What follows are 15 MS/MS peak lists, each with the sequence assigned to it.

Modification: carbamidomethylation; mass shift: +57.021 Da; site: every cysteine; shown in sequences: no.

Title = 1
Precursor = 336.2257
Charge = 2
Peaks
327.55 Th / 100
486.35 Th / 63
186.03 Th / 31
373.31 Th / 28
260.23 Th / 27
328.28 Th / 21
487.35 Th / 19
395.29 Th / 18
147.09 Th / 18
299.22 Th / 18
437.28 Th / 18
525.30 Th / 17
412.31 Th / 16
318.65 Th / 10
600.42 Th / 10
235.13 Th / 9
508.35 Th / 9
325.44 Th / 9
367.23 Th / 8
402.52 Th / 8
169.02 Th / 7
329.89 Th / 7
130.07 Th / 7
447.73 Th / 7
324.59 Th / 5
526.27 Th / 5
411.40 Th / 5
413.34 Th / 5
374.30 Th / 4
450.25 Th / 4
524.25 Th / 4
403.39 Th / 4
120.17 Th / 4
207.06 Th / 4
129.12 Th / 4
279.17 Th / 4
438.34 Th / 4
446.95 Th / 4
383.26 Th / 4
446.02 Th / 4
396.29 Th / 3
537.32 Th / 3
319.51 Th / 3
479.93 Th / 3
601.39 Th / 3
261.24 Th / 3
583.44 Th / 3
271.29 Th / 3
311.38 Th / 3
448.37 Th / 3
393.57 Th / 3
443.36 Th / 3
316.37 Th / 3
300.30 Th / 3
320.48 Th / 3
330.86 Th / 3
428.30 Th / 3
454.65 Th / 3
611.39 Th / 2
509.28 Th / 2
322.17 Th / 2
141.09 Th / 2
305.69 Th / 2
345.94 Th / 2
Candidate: AGGLILK
Est. probability: 90%
Competing matches: LAGGIIK (10%)
Modified residues: none | Observed mass: 670.437 Da | Residues whose order the peaks leave open: none
Peak assignments for the leading candidate: y1-NH3 at 130.07 | y1 at 147.09 | b3 at 186.03 | y2 at 260.23 | b4 at 299.22 | parent-H2O^2+ at 327.55 | y3 at 373.31 | y3 M+1 at 374.30 | b5 at 412.31 | b5 M+1 at 413.34 | y4 at 486.35 | y4 M+1 at 487.35 | b6 at 525.30 | y6-NH3 at 583.44 | y6 at 600.42 | y6 M+1 at 601.39

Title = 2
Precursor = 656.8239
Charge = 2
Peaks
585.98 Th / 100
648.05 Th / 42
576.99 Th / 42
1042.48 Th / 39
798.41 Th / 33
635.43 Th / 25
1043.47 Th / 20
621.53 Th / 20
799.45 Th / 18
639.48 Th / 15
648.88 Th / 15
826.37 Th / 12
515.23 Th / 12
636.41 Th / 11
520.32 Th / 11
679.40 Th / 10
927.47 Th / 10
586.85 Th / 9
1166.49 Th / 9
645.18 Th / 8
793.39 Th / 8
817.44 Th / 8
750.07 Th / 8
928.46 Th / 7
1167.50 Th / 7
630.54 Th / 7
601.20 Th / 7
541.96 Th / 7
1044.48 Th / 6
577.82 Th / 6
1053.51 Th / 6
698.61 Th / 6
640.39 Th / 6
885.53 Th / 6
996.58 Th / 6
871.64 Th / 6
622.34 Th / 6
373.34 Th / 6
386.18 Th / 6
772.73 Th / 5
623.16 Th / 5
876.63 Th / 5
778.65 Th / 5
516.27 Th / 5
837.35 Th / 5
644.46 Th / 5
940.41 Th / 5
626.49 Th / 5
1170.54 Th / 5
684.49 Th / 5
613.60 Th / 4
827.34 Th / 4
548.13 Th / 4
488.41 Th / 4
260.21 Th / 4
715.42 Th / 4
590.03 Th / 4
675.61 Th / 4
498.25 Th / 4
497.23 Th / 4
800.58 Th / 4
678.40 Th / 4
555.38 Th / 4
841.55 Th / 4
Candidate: AAQDEYDFLLK
Est. probability: 99%
Modified residues: none | Taxon: Magallana gigas | Observed mass: 1311.633 Da | Residues whose order the peaks leave open: none
Peak assignments: y2 at 260.21 | y3 at 373.34 | b4 at 386.18 | b5-H2O at 497.23 | b5-NH3 at 498.25 | b5 at 515.23 | b5 M+1 at 516.27 | y4 at 520.32 | y9-H2O^2+ at 576.99 | y9^2+ at 585.98 | y10^2+ at 621.53 | y5 at 635.43 | y5 M+1 at 636.41 | parent-H2O^2+ at 648.05 | b6 at 678.40 | b7 at 793.39 | y6 at 798.41 | y6 M+1 at 799.45 | y7 at 927.47 | y7 M+1 at 928.46 | b8 at 940.41 | y8 at 1042.48 | y8 M+1 at 1043.47 | b9 at 1053.51 | b10 at 1166.49 | b10 M+1 at 1167.50 | y9 at 1170.54

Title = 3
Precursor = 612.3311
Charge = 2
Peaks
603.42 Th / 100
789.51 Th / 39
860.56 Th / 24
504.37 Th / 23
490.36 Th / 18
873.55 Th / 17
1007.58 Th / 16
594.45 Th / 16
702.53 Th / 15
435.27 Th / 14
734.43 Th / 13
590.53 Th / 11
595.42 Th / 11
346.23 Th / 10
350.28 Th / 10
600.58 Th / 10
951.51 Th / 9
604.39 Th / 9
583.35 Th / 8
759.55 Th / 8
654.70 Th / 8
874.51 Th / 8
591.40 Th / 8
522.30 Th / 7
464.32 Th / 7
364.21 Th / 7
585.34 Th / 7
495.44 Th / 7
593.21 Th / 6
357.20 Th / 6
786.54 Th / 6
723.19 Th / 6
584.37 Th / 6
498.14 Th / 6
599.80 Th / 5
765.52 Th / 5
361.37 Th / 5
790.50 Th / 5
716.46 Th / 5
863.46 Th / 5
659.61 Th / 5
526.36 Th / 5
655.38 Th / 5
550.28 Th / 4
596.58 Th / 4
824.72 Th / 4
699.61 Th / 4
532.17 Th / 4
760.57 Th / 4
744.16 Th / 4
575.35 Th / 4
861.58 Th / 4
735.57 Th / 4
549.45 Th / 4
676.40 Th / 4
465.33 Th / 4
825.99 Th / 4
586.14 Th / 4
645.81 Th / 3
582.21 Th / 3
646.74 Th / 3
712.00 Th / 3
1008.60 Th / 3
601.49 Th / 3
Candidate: DTFASVIETLK
Est. probability: 99%
Modified residues: none | Observed mass: 1222.648 Da | Residues whose order the peaks leave open: D1-T2, V6-I7, T9-K11
Peak assignments: b3-H2O at 346.23 | y3 at 361.37 | b3 at 364.21 | b4 at 435.27 | y4 at 490.36 | y9^2+ or b5-H2O at 504.37 | b5 at 522.30 | y5-H2O at 585.34 | y6 at 702.53 | b7-H2O at 716.46 | b7 at 734.43 | b7 M+1 at 735.57 | y7 at 789.51 | y7 M+1 at 790.50 | y8 at 860.56 | y8 M+1 at 861.58 | b8 at 863.46 | y9 at 1007.58 | y9 M+1 at 1008.60

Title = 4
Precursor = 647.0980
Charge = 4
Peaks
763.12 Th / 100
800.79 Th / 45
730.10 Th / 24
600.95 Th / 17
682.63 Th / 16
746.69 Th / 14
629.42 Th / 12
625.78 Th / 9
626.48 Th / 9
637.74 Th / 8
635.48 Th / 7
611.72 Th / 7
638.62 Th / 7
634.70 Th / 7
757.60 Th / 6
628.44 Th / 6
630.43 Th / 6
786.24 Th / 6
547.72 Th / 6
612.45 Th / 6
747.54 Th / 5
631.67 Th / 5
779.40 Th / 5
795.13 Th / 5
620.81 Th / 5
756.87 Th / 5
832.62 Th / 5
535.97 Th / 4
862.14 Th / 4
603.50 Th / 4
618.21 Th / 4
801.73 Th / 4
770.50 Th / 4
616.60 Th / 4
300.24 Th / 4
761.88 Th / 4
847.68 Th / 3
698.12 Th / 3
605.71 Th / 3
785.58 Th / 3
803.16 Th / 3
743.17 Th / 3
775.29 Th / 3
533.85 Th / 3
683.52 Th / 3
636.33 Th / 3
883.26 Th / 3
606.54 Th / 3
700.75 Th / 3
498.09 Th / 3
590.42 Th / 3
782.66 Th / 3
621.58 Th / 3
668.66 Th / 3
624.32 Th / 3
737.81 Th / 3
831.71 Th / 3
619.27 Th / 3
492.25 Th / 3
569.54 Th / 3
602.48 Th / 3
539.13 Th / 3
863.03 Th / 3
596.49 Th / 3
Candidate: DAIVSHFPNLQIIHPPDSASTVVK
Est. probability: 90%
Modified residues: none | Taxon: Magallana gigas | Observed mass: 2584.363 Da | Residues whose order the peaks leave open: D1-A2, S5-F7, P8-L10, I13-K24
Peak assignments: b3 at 300.24 | y12^2+ at 625.78 | y13^2+ at 682.63 | y20^3+ at 730.10 | y14^2+ at 746.69 | y21^3+ at 763.12 | b7 at 770.50 | y22^3+ at 800.79

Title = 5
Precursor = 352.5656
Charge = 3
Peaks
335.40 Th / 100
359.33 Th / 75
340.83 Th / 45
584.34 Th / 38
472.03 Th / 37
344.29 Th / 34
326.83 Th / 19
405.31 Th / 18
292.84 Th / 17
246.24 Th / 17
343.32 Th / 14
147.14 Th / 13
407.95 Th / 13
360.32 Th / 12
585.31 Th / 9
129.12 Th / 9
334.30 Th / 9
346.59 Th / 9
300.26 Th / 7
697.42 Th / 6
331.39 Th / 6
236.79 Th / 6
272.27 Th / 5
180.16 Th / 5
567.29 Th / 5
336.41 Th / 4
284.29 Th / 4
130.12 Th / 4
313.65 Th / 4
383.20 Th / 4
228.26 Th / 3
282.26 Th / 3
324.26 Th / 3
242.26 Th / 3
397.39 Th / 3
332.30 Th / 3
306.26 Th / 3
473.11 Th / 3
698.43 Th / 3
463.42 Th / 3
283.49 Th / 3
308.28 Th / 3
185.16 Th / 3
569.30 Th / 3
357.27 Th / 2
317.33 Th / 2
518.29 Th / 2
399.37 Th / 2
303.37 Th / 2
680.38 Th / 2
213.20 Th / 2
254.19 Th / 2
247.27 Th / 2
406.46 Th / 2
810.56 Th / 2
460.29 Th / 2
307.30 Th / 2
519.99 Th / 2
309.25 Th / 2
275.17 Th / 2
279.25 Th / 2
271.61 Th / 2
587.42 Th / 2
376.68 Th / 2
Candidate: LKINDIIVK
Est. probability: 99%
Modified residues: none | Observed mass: 1054.675 Da | Residues whose order the peaks leave open: I3-N4
Peak assignments: y1-H2O at 129.12 | y1 at 147.14 | y3^2+ at 180.16 | y4^2+ at 236.79 | b2 at 242.26 | y2 at 246.24 | b5^2+ at 292.84 | parent-H2O^3+ at 346.59 | y3 at 359.33 | y3 M+1 at 360.32 | y7^2+ at 407.95 | y8^2+ at 472.03 | b5-NH3 at 567.29 | b5 at 584.34 | b5 M+1 at 585.31 | y5 at 587.42 | b6-NH3 at 680.38 | b6 at 697.42 | b6 M+1 at 698.43 | b7 at 810.56

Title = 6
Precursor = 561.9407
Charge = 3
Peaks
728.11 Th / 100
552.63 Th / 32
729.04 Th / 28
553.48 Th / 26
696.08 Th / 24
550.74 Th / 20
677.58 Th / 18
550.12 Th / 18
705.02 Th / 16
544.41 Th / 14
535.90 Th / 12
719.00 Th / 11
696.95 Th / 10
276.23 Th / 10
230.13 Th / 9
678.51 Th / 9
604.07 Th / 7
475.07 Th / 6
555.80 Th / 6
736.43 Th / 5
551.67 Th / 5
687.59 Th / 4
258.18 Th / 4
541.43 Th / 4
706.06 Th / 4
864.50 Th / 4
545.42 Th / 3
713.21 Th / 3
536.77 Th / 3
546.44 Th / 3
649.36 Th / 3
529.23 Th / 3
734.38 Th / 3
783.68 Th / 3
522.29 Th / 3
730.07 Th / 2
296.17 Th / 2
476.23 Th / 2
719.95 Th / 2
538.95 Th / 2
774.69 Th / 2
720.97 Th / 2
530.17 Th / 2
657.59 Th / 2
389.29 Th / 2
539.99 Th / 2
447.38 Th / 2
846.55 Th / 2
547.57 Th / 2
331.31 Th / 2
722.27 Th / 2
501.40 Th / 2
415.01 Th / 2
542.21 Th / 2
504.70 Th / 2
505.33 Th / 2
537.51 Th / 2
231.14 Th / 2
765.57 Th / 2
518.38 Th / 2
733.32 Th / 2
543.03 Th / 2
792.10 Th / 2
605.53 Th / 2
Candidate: TQTFEETINTKDEK
Est. probability: 99%
Modified residues: none | Observed mass: 1682.800 Da | Residues whose order the peaks leave open: T1-Q2, T7-I8, N9-D12, E13-K14
Peak assignments: b2 at 230.13 | y2-H2O at 258.18 | y2 at 276.23 | y10^2+ at 604.07 | y11^2+ at 677.58 | b12-H2O^2+ at 696.08 | b12^2+ at 705.02 | y12-H2O^2+ at 719.00 | y12^2+ at 728.11 | y6 at 734.38 | b6 at 736.43

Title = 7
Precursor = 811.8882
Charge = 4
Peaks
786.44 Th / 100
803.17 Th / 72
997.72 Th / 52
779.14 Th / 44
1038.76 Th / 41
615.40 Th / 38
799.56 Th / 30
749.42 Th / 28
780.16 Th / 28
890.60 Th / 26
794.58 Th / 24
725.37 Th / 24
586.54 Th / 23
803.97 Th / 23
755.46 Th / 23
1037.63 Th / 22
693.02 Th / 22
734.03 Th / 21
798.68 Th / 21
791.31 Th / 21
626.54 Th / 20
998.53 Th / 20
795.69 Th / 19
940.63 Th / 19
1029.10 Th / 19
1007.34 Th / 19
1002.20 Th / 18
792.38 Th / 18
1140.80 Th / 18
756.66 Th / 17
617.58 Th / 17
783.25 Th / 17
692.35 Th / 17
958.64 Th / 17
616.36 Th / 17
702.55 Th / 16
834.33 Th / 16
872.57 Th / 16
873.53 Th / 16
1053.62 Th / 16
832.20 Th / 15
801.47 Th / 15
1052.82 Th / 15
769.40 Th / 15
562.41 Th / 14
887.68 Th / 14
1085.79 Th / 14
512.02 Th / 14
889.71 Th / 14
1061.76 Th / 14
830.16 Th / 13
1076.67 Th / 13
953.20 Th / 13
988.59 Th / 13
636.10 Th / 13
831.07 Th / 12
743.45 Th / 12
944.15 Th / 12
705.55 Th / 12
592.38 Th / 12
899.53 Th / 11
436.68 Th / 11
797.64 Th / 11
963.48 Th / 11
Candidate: SHRQPVEMGTQNTDVDYDWIPKETLER
Est. probability: 99%
Modified residues: none | Observed mass: 3243.524 Da | Residues whose order the peaks leave open: S1-E7, V15-D18, W19-I20, P21-R27
Peak assignments: b9^2+ at 512.02 | b10^2+ at 562.41 | b11^2+ at 626.54 | b13^2+ at 734.03 | b14^2+ at 791.31 | b7 at 834.33 | y7 at 872.57 | y15^2+ at 940.63 | y16^2+ at 997.72 | b18^2+ at 1037.63 | y17^2+ at 1061.76 | y19^2+ at 1140.80

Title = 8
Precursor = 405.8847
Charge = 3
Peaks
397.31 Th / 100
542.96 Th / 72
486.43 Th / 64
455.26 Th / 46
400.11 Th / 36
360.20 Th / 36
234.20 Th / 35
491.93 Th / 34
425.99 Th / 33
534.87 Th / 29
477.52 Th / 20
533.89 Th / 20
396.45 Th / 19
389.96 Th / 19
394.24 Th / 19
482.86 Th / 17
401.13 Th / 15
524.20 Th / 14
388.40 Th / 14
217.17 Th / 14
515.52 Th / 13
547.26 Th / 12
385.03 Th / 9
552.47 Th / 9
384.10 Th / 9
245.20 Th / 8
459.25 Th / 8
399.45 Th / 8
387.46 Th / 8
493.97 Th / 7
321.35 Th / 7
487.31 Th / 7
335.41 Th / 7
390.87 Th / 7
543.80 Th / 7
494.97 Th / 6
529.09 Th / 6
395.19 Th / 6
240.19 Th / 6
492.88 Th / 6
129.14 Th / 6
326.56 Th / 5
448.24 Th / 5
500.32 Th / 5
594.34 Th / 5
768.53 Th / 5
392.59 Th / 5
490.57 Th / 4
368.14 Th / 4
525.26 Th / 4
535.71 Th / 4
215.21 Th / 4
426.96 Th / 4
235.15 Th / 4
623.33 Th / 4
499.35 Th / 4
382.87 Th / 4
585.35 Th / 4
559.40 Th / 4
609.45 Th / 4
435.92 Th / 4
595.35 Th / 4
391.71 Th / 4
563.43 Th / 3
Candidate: MLSHTVVVDSK
Est. probability: 99%
Modified residues: none | Observed mass: 1214.632 Da | Residues whose order the peaks leave open: S3-V6, V8-D9, S10-K11
Peak assignments: y1-H2O at 129.14 | a2 or y2-NH3 at 217.17 | y2 at 234.20 | b2 at 245.20 | b6^2+ at 335.41 | b7^2+ at 385.03 | parent-H2O^3+ at 400.11 | y4 at 448.24 | b9-H2O^2+ at 482.86 | y9^2+ at 486.43 | b9^2+ at 491.93 | y10-H2O^2+ at 533.89 | y10^2+ at 542.96 | y5 at 547.26 | b7 at 768.53

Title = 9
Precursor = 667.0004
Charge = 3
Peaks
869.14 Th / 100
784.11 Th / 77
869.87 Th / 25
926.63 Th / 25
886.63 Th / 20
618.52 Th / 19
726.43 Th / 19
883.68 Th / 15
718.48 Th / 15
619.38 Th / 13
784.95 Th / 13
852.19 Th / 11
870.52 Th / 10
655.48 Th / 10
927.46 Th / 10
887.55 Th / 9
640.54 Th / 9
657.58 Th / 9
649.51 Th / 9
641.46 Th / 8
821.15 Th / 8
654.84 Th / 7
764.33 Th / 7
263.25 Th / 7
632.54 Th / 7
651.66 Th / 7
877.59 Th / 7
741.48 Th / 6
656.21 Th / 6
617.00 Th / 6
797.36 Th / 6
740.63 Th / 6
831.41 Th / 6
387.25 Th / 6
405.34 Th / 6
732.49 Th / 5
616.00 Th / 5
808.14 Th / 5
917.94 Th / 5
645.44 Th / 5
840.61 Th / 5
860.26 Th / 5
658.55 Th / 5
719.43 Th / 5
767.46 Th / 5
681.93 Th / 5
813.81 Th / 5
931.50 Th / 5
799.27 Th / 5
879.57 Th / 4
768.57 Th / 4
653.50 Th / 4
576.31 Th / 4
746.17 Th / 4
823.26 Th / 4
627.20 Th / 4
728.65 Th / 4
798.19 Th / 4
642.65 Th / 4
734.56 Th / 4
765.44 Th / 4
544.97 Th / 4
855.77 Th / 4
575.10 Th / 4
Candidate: FDGIDTDFKELVTEIEK
Est. probability: 99%
Modified residues: none | Observed mass: 1997.979 Da | Residues whose order the peaks leave open: T6-D7, K9-L11, E14-K17
Peak assignments: b2 at 263.25 | y9^2+ at 544.97 | y10^2+ at 618.52 | y5 at 619.38 | y6 at 718.48 | y6 M+1 at 719.43 | y12^2+ at 726.43 | b13^2+ at 741.48 | b7 at 764.33 | b7 M+1 at 765.44 | y13^2+ at 784.11 | y14^2+ at 840.61 | y15^2+ at 869.14 | y16^2+ at 926.63

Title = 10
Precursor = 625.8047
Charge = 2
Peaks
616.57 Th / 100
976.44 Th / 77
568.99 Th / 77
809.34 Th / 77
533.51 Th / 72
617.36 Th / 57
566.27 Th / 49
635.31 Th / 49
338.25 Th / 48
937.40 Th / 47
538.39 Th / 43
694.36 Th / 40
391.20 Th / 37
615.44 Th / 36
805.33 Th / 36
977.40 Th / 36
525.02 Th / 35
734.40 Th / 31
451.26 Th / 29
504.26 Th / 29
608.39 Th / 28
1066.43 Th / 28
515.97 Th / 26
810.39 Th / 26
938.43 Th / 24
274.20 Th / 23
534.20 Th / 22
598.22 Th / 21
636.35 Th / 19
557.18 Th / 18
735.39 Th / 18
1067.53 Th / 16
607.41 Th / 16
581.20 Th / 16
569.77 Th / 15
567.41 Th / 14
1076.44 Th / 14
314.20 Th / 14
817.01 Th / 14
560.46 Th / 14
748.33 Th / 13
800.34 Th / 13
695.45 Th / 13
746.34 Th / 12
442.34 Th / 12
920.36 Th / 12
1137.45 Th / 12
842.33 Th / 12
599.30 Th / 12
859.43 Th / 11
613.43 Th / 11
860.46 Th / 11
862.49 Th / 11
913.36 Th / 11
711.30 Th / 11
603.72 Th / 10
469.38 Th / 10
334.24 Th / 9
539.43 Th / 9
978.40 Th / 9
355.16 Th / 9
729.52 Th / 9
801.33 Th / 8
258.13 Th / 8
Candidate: LAEQDQDLYR
Est. probability: 99%
Modified residues: none | Observed mass: 1249.595 Da | Residues whose order the peaks leave open: none
Peak assignments: b3 at 314.20 | y2 at 338.25 | b4 at 442.34 | y3 at 451.26 | y7^2+ at 469.38 | b5 at 557.18 | y4 at 566.27 | y4 M+1 at 567.41 | parent-H2O^2+ at 616.57 | y5 at 694.36 | y5 M+1 at 695.45 | b7 at 800.34 | b7 M+1 at 801.33 | y6 at 809.34 | y6 M+1 at 810.39 | b8 at 913.36 | y7-NH3 at 920.36 | y7 at 937.40 | y7 M+1 at 938.43 | y8 at 1066.43 | y8 M+1 at 1067.53 | b9 at 1076.44 | y9 at 1137.45

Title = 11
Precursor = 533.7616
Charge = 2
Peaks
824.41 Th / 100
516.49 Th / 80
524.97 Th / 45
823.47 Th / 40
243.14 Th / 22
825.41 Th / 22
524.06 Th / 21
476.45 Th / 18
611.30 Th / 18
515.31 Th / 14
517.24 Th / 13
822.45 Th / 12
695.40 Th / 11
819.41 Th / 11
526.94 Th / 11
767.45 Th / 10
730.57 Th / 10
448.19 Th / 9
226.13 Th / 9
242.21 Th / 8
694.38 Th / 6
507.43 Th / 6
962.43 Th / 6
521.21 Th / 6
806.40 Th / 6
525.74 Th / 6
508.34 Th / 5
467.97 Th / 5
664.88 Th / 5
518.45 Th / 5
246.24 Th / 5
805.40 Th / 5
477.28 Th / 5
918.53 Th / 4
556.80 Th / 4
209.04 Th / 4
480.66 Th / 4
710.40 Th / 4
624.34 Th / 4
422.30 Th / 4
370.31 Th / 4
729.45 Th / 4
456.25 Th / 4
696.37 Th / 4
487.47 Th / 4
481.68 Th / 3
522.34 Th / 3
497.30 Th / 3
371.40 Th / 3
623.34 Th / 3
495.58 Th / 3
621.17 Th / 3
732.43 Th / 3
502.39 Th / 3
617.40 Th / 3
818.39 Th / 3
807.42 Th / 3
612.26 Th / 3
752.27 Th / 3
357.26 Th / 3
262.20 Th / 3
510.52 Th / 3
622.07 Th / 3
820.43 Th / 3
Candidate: NQGGVYSVDK
Est. probability: 99%
Modified residues: none | Observed mass: 1065.509 Da | Residues whose order the peaks leave open: N1-Q2, S7-V8, D9-K10
Peak assignments: b2-NH3 at 226.13 | b2 at 243.14 | y2 at 262.20 | b4 at 357.26 | y4 at 448.19 | b5 at 456.25 | parent-H2O^2+ at 524.97 | y5 at 611.30 | y5 M+1 at 612.26 | y6 at 710.40 | y7 at 767.45 | b8 at 805.40 | y8-H2O at 806.40 | y8 at 824.41 | y8 M+1 at 825.41

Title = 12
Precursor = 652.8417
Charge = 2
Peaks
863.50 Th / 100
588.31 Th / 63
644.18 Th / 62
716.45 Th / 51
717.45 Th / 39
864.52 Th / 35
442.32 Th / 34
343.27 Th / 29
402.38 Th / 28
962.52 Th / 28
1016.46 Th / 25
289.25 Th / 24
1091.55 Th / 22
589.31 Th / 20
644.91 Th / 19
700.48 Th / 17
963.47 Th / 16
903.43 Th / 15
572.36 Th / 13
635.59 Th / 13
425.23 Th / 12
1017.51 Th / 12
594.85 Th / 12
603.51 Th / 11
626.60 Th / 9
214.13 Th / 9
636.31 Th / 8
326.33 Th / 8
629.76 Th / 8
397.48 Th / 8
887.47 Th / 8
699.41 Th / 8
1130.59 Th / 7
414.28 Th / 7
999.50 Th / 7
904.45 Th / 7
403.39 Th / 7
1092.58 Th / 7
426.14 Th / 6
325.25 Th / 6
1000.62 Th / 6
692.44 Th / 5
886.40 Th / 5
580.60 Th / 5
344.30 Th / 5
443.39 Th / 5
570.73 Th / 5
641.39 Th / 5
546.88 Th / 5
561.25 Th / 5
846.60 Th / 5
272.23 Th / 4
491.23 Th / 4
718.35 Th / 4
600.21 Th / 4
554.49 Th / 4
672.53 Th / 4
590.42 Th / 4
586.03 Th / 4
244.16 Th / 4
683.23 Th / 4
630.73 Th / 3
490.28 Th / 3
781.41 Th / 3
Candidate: VNEVFQWLNR
Est. probability: 99%
Modified residues: none | Taxon: Magallana gigas | Observed mass: 1303.669 Da | Residues whose order the peaks leave open: none
Peak assignments: b2 at 214.13 | y2-NH3 at 272.23 | y2 at 289.25 | b3-H2O at 325.25 | b3 at 343.27 | y3 at 402.38 | y3 M+1 at 403.39 | a4 at 414.28 | b4-NH3 at 425.23 | b4 at 442.32 | b4 M+1 at 443.39 | b5-NH3 at 572.36 | y4 at 588.31 | y9^2+ at 603.51 | parent-H2O^2+ at 644.18 | y5 at 716.45 | y6 at 863.50 | y6 M+1 at 864.52 | b7-NH3 at 886.40 | b7 at 903.43 | b7 M+1 at 904.45 | y7 at 962.52 | y7 M+1 at 963.47 | b8-NH3 at 999.50 | b8-NH3 M+1 at 1000.62 | b8 at 1016.46 | b8 M+1 at 1017.51 | y8 at 1091.55 | y8 M+1 at 1092.58 | b9 at 1130.59

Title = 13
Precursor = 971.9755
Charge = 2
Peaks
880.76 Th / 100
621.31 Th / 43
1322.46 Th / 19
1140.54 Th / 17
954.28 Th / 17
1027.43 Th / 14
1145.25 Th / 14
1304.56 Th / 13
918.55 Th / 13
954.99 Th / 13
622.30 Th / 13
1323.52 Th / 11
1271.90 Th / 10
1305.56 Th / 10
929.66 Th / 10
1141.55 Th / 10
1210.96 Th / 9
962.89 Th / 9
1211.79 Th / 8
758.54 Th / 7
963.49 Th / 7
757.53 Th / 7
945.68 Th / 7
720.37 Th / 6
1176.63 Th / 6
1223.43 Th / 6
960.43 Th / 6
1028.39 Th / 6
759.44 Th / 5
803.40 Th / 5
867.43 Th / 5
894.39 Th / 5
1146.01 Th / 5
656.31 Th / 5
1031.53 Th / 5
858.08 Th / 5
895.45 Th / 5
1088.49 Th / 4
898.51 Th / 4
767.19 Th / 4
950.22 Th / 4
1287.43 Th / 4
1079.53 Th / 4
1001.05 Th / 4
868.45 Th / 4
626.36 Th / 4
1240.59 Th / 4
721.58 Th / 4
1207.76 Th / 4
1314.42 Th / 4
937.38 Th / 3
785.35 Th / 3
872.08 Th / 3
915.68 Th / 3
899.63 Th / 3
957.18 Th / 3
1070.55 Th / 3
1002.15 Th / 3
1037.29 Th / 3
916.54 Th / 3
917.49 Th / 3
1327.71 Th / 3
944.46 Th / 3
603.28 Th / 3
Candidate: TVTEADSVLCFVPFTEK
Est. probability: 90%
Modified residues: only the fixed ones | Observed mass: 1941.936 Da | Residues whose order the peaks leave open: T1-V8, P13-K17
Peak assignments: y5-H2O at 603.28 | y5 at 621.31 | y5 M+1 at 622.30 | y6 at 720.37 | b8-H2O at 785.35 | b8 at 803.40 | y7 at 867.43 | y7 M+1 at 868.45 | b9-H2O at 898.51 | b9-H2O M+1 at 899.63 | parent-H2O^2+ at 962.89 | y8 at 1027.43 | y8 M+1 at 1028.39 | y9 at 1140.54 | y9 M+1 at 1141.55 | b12-H2O at 1304.56 | b12-H2O M+1 at 1305.56 | b12 at 1322.46 | b12 M+1 at 1323.52

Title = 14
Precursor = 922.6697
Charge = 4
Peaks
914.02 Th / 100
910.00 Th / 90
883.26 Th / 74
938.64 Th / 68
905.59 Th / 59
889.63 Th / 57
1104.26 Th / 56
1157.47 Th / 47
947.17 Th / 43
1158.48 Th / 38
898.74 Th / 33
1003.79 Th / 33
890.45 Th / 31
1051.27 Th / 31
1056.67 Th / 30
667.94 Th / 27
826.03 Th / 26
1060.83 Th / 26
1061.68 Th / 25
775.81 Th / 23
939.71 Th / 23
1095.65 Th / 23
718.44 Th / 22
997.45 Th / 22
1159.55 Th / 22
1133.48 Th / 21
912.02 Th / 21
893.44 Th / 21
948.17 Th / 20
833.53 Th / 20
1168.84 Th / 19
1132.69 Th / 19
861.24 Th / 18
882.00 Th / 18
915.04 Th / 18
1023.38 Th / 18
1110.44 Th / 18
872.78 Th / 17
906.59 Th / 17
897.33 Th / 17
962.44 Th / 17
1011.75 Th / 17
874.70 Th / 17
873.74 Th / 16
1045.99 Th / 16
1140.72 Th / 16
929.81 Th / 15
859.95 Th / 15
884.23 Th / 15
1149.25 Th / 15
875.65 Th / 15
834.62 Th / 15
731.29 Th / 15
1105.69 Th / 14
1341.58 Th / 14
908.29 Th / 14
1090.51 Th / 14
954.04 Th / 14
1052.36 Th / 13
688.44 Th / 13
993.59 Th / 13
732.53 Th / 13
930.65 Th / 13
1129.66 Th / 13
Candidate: EYEVTKTEENEESNLQNTDTPSIKDEDVTDSK
Est. probability: 90%
Modified residues: none | Observed mass: 3686.650 Da | Residues whose order the peaks leave open: E1-V4, T5-E12, S13-N14, N17-K24, D25-K32
Peak assignments: y16^2+ at 883.26 | b15^2+ at 898.74 | y8 at 908.29 | y17^2+ at 947.17 | b16^2+ or b8-H2O at 962.44 | y18^2+ at 1003.79 | y28^3+ at 1056.67 | y19^2+ or b18-H2O^2+ at 1060.83 | y20^2+ at 1104.26

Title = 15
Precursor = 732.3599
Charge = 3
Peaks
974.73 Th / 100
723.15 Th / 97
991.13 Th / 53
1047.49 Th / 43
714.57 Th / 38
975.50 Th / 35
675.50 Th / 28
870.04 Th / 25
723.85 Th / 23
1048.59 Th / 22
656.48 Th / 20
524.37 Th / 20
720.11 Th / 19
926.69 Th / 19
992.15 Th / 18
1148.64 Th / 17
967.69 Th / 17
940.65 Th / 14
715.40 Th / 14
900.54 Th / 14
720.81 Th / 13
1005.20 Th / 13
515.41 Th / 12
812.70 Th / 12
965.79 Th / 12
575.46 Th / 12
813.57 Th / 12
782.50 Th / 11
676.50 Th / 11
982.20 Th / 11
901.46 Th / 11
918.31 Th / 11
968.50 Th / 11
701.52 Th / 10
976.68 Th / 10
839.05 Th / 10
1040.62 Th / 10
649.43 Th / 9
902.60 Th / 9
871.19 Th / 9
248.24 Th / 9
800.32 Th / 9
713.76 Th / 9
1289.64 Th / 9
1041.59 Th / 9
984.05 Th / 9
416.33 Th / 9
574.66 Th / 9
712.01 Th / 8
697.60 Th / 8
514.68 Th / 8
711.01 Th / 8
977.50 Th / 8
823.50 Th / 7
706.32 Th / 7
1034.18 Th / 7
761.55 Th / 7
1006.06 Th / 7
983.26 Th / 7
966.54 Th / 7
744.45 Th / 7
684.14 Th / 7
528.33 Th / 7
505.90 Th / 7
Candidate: LREEFPQFTPDKQSEDTK
Est. probability: 99%
Modified residues: none | Observed mass: 2194.058 Da | Residues whose order the peaks leave open: L1-E4, P6-Q7, F8-D16, T17-K18
Peak assignments: y2 at 248.24 | y9-H2O^2+ or b8-H2O^2+ at 515.41 | y9^2+ or b8^2+ at 524.37 | b4 at 528.33 | y10^2+ or b9^2+ at 574.66 | b5 at 675.50 | b5 M+1 at 676.50 | a6 at 744.45 | b7 at 900.54 | b16^2+ at 974.73 | y9 or b8 at 1047.49 | y10 or b9 at 1148.64

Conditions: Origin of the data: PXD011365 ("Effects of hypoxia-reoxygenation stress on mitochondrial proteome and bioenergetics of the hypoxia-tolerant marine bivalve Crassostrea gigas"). The sample was obtained from Magallana gigas. Cleavage enzyme: trypsin. The fragment scans are low resolution (about ±0.5 m/z).